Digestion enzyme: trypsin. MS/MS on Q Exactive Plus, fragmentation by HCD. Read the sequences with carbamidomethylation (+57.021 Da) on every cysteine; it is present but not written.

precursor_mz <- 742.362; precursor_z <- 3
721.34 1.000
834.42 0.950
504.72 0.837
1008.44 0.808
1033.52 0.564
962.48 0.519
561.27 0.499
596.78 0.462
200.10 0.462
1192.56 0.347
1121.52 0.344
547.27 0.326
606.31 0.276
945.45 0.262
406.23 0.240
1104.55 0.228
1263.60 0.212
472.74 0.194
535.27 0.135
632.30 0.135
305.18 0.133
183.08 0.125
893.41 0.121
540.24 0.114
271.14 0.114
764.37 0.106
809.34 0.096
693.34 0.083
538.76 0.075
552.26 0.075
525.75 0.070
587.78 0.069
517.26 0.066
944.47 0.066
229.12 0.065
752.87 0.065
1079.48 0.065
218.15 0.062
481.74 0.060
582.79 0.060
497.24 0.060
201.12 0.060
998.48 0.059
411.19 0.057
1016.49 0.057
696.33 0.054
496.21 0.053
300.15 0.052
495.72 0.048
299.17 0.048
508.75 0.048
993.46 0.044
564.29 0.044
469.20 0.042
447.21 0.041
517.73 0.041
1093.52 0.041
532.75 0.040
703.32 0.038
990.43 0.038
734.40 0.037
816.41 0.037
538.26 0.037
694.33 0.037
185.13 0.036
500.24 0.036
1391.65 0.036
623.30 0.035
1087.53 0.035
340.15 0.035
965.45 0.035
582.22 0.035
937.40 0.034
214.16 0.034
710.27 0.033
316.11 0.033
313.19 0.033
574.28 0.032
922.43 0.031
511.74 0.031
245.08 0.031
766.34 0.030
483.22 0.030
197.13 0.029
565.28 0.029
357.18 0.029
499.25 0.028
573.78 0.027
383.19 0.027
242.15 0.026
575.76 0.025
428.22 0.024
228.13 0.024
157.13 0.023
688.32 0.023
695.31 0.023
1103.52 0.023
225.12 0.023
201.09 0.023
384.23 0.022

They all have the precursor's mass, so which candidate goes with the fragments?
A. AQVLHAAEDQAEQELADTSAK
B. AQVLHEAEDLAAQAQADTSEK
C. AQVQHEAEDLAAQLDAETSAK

Answer C: AQVQHEAEDLAAQLDAETSAK.

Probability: 99%
Labelled peaks:
157.13,int LA-CO
183.08,b2-NH3
185.13,int LA
200.10,b2
201.09,int EA
201.12,y2-NH3
214.16,int QL-CO
218.15,y2
228.13,int QV
229.12,int DL
242.15,int QL
245.08,int ED
271.14,int AAQ
299.17,b3
300.15,int DLA
305.18,y3
313.19,int AQL
316.11,int AED
357.18,int QLD
384.23,int LAAQ
406.23,y4
428.22,int AQLD
447.21,b8²⁺
472.74,y9-H2O²⁺
481.74,y9²⁺
495.72,b9-H2O²⁺
496.21,b9-NH3²⁺
504.72,b9²⁺
508.75,y10-NH3²⁺
517.26,y10²⁺
535.27,y5
547.27,b5-NH3
552.26,b10-H2O²⁺
561.27,b10²⁺
564.29,b5
587.78,b11-H2O²⁺
596.78,b11²⁺
606.31,y6
623.30,b12-H2O²⁺
632.30,b12²⁺
693.34,b6
696.33,b13²⁺
703.32,y7-H2O
721.34,y7
752.87,b14²⁺
764.37,b7
816.41,y8-H2O
834.42,y8
893.41,b8
944.47,y9-H2O
945.45,y9-NH3
962.48,y9
990.43,b9-H2O
1008.44,b9
1016.49,y10-NH3
1033.52,y10
1087.53,y11-NH3
1093.52,a10
1103.52,b10-H2O
1104.55,y11
1121.52,b10
1192.56,b11
1263.60,b12
1391.65,b13